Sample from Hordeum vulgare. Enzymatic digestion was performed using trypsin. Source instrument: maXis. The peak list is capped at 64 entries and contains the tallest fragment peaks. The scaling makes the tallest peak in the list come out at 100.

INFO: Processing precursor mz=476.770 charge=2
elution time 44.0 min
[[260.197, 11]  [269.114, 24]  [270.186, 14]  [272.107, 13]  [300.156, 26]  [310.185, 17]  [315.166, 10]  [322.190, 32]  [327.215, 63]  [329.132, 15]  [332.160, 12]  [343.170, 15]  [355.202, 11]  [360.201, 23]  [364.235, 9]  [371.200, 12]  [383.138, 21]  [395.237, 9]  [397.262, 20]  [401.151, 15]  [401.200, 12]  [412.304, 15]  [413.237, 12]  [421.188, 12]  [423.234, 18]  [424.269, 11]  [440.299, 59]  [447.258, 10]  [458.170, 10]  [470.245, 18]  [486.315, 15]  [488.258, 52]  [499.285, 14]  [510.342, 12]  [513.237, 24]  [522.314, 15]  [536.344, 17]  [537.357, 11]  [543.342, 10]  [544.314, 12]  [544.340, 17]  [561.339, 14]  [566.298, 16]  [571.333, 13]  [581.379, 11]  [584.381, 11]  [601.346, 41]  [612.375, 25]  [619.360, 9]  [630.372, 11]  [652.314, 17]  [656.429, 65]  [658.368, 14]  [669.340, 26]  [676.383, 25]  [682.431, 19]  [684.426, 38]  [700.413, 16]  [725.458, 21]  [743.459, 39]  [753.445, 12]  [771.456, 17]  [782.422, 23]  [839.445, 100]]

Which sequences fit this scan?
1) LGIRPFSY, 0.99

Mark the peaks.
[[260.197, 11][?]  [269.114, 24][y2]  [270.186, 14][?]  [272.107, 13][?]  [300.156, 26][?]  [310.185, 17][?]  [315.166, 10][?]  [322.190, 32][?]  [327.215, 63][internal GIR]  [329.132, 15][?]  [332.160, 12][internal PFS]  [343.170, 15][?]  [355.202, 11][?]  [360.201, 23][?]  [364.235, 9][?]  [371.200, 12][?]  [383.138, 21][?]  [395.237, 9][?]  [397.262, 20][?]  [401.151, 15][?]  [401.200, 12][?]  [412.304, 15][a4]  [413.237, 12][?]  [421.188, 12][?]  [423.234, 18][?]  [424.269, 11][internal GIRP]  [440.299, 59][b4]  [447.258, 10][?]  [458.170, 10][?]  [470.245, 18][?]  [486.315, 15][?]  [488.258, 52][?]  [499.285, 14][?]  [510.342, 12][?]  [513.237, 24][y4]  [522.314, 15][?]  [536.344, 17][?]  [537.357, 11][b5]  [543.342, 10][?]  [544.314, 12][?]  [544.340, 17][?]  [561.339, 14][?]  [566.298, 16][?]  [571.333, 13][?]  [581.379, 11][?]  [584.381, 11][?]  [601.346, 41][?]  [612.375, 25][?]  [619.360, 9][?]  [630.372, 11][?]  [652.314, 17][y5-17]  [656.429, 65][a6]  [658.368, 14][?]  [669.340, 26][y5]  [676.383, 25][?]  [682.431, 19][?]  [684.426, 38][b6]  [700.413, 16][?]  [725.458, 21][?]  [743.459, 39][a7]  [753.445, 12][b7-18]  [771.456, 17][b7]  [782.422, 23][y6]  [839.445, 100][y7]]

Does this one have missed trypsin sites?
Missed sites: 0.

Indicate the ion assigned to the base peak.
The peak at m/z 839.445 is y7: the last 7 residues (GIRPFSY), charge 1+.

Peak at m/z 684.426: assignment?
The m/z 684.426 peak is b6, meaning the first 6 residues (LGIRPF), charge 1+.